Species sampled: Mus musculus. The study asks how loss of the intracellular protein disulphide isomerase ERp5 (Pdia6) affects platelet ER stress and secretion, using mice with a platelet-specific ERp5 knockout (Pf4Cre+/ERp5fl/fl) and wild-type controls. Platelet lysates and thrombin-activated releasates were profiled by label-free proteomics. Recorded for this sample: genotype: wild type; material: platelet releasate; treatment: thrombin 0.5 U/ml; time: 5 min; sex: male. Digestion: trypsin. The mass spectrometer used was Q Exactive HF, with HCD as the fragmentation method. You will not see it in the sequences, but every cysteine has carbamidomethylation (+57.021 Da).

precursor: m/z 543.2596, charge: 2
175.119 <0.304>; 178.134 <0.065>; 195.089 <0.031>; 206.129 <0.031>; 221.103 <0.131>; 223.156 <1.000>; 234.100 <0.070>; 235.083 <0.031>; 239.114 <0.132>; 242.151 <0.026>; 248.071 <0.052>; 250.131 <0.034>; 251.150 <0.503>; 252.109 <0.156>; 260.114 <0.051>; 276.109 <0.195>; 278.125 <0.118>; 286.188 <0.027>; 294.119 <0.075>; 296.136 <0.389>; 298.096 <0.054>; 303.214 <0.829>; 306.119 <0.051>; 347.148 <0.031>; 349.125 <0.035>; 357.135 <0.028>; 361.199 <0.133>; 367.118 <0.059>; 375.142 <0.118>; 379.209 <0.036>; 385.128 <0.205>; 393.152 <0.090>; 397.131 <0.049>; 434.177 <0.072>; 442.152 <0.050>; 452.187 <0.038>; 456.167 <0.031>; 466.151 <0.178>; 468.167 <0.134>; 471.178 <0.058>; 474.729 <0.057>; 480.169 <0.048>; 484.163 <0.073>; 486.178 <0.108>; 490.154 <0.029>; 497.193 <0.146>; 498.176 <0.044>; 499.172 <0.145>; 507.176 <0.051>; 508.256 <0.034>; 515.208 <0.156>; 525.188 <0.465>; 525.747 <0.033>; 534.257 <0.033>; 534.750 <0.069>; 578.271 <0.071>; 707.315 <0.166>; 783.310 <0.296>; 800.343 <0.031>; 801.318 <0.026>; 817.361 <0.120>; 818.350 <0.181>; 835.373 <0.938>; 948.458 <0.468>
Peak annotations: 175.12 y1 +R | 303.21 y2 +K | 578.27 y4 +CD | 707.32 y5 +E | 835.37 y6 +Q | 948.46 y7 +I | 474.73 y7(2+) | 251.15 b2 +HI | 379.21 b3 +Q | 508.26 b4 +E | 783.31 b6 +CD | 286.19 y2-NH3 | 817.36 y6-H2O | 818.35 y6-NH3 | 361.20 b3-H2O | 223.16 a2 | 534.26 parent-H2O(2+) | 534.75 parent-NH3(2+) | 242.15 int. IQ
Match: HIQECDKR - near certain, 99%
Modifications: only the fixed ones; Elemental formula: C43H72N16O15S; Calculated monoisotopic mass: 1084.5084 Da; Cleavages seen: 6 of 7; Observed mass: 1084.505 Da